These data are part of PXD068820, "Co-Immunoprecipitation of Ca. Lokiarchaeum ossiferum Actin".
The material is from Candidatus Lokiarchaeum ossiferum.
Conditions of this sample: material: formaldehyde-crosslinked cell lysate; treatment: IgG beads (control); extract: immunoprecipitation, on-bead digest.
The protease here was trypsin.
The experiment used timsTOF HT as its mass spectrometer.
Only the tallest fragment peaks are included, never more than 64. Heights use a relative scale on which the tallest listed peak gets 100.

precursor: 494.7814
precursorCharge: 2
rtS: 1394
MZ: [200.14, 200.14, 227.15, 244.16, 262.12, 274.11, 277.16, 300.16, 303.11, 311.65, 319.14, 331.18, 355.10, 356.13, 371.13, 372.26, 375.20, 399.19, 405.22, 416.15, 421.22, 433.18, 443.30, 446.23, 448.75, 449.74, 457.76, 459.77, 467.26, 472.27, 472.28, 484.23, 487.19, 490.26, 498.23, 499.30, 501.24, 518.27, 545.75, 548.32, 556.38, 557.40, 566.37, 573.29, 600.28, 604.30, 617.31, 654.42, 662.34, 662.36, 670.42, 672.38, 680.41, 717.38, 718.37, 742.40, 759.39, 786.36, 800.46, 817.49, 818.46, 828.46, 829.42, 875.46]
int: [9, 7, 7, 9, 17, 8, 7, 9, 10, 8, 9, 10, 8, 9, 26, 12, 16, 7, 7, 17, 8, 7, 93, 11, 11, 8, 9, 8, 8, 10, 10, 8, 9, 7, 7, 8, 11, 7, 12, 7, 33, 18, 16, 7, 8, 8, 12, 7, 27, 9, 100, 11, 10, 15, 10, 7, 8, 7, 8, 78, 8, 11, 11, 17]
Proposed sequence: GNFNIAKPK (prob. 99%)
PTMs: none; Calculated monoisotopic mass: 987.5502 Da; Mass error: -1.9 ppm; Backbone bonds with an ion: 6 of 8; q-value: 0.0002; Observed mass: 987.548 Da
Ions assigned:
y6	670.42
y4	443.30
y7	817.49
y5	556.38
int(NF)	262.12
b4-NH3	416.15
y3	372.26
b6	617.31
y8-NH3 2+	457.76
b3	319.14
y2	244.16
b6-NH3	600.28
y7-NH3	800.46
b4	433.18
int(AK)	200.14